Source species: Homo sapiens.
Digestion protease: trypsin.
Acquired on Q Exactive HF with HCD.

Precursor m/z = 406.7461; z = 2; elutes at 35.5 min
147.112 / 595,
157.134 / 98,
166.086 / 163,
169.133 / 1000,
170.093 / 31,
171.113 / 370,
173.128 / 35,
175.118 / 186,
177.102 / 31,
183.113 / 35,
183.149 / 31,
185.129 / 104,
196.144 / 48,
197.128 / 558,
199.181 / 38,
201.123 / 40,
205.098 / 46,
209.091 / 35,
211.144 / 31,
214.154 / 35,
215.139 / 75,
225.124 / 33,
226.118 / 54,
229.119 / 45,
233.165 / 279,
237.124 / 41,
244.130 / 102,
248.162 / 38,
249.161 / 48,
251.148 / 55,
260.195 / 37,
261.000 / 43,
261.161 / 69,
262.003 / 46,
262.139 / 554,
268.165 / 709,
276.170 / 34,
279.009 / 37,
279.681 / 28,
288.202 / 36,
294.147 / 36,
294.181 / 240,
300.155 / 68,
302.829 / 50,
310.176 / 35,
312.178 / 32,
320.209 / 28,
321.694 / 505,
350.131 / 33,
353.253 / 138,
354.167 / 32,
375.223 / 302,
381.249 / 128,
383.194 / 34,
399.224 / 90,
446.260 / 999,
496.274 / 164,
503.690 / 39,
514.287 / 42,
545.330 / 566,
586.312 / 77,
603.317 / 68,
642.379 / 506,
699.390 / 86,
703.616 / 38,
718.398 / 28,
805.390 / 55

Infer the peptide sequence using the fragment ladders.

With m/z 406.7461 and charge 2+, the precursor has a neutral mass of 811.478 Da.

y series, reading in from the C-terminus, initial value water plus a proton (19.018):
y1 147.112: +128.094 = K
y2 262.139: +115.027 = D
y3 375.223: +113.084 = L/I
y4 446.260: +71.037 = A
y5 545.330: +99.070 = V
y6 642.379: +97.049 = P
From the final y ion to the whole peptide (MH+): 170.11 = possibly A + V, or G + L/I

Start at 1.007 (a proton) and follow the b series from the N-terminus:
b2 171.113: +170.106 = possibly A + V, or G + L/I
b3 268.165: +97.052 = P

Together the steps give [gap 170.106]PVALDK, with each open stretch written as its mass. I and L are not distinguished.

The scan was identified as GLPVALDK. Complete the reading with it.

170.106: GL, 170.106 by calculation
Its calculated mass is 811.480 Da, and the precursor gives 811.478.

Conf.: confident
Explained peaks: y1 at 147.112; AL-CO internal at 157.134; PV-CO internal at 169.133; b2 at 171.113; LP-CO internal at 183.149; AL internal at 185.129; PV internal at 197.128; LD-CO internal at 201.123; LP internal at 211.144; LD internal at 229.119; y2-H2O at 244.130; y2 at 262.139; b3 at 268.165; ALD internal at 300.155; y6(2+) at 321.694; y3 at 375.223; LPVA internal at 381.249; VALD internal at 399.224; y4 at 446.260; PVALD internal at 496.274; y5 at 545.330; y6 at 642.379